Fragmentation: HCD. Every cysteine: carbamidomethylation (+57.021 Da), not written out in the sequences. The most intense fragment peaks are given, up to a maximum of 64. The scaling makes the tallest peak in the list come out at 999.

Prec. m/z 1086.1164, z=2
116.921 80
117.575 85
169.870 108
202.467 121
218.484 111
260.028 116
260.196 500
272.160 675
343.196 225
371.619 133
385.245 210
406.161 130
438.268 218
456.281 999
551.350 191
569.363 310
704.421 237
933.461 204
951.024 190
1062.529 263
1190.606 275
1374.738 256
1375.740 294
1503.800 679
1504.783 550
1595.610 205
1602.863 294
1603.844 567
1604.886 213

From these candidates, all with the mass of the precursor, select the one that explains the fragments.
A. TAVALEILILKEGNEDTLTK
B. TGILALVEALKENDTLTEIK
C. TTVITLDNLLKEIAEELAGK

The peptide is TGILALVEALKENDTLTEIK (B). Matched b and y ions by option: 3 for A, 11 for B and 0 for C.

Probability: 0.99
Identified fragments: {"y2": 260.196, "y6": 704.421, "y9": 1062.529, "y10": 1190.606, "y12": 1374.738, "y13": 1503.800, "y14": 1602.863, "b3": 272.160, "b4": 385.245, "b5": 456.281, "b6": 569.363, "b5-18": 438.268, "b6-18": 551.350, "y12 M+1": 1375.740}